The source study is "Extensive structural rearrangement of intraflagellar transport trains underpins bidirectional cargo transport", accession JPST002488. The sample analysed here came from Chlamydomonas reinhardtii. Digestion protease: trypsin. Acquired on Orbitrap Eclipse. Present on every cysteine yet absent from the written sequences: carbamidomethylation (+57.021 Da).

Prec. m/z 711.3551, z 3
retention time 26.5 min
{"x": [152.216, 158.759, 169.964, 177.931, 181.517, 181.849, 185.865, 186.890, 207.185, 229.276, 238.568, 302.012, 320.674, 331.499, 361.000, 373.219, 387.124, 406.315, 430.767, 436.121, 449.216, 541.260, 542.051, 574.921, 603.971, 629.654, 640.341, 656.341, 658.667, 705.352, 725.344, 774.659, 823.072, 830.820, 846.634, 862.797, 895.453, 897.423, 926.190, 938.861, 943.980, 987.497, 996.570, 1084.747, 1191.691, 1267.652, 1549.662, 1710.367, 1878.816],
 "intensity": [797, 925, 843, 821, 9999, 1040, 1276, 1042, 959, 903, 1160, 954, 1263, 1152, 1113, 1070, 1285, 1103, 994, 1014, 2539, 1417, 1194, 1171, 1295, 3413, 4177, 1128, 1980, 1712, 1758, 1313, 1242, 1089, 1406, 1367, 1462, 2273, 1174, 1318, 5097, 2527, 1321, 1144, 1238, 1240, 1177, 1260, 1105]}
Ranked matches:
  SASPALRPPSSPSPCPPSPSR	probable
Modified residues: only the fixed ones
Chemical formula: C90H146N28O30S
Precursor mass error: -2.1 ppm
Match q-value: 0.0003
Source protein: Uncharacterized protein (CHLRE_11g475600v5, A0A2K3D8B9)
Observed mass: 2131.043 Da
Order not shown by the fragments: S1-A2, A5-R7, P8-S11, P12-S13, P14-C15, P16-R21
Assignments: 943.980: y18++ | 640.341: y6 | 629.654: y18+++ | 449.216: y8++ | 987.497: y19++ | 897.423: y8 | 658.667: y19+++ | 725.344: y14++ | 705.352: parent-H2O+++ | 895.453: y17++ | 541.260: y10++ | 320.674: y6++